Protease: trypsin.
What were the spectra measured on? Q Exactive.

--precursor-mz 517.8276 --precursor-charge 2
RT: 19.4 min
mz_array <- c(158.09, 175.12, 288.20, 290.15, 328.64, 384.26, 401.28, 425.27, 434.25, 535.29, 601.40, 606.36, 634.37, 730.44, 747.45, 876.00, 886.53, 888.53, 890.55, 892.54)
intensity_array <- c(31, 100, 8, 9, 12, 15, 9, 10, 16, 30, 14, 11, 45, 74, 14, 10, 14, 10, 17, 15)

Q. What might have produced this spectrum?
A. PSPRPVLLR
Certainty: 98%

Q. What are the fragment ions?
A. 175.12 [y1]; 288.20 [y2]; 401.28 [y3]; 535.29 [b5]; 634.37 [b6]; 747.45 [b7]; 158.09 [y1-NH3]; 384.26 [y3-NH3]; 606.36 [a6]